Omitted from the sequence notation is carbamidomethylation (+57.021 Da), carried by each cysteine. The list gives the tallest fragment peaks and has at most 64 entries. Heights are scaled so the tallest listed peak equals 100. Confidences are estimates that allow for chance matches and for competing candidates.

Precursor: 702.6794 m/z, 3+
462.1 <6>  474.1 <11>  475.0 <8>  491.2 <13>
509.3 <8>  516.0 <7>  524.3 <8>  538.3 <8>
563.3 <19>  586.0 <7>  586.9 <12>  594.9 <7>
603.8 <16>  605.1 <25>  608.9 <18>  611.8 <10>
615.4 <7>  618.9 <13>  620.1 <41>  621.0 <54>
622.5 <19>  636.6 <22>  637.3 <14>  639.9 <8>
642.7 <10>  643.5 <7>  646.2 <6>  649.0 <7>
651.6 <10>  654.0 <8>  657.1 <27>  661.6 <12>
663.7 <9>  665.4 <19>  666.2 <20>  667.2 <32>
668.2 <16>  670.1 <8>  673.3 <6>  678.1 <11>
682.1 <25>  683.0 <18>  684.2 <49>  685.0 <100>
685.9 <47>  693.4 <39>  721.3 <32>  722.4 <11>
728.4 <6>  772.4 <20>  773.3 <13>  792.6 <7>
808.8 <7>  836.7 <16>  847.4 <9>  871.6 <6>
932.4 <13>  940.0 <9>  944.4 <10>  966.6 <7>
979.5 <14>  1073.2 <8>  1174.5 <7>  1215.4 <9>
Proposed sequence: DQDDWINSVAAGLGTGALFR (strong, 90%)
Modifications: none
Formula: C92H140N26O31
Calculated mass: 2105.0178 Da
Mass error: -0.7 ppm
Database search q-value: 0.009
Marked peaks: 563.3 y5 | 721.3 y7 | 667.2 y14++ | 932.4 y18++ | 474.1 b4 | 1215.4 b11 | 693.4 b13++ | 772.4 b15++ | 836.7 b17++ | 966.6 b19++ | 684.2 b13-H2O++ | 722.4 y7 isotope

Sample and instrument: The proteins had been digested by trypsin. Fragmentation was carried out by CID. Low-resolution MS/MS; allow 0.5 m/z on fragment masses.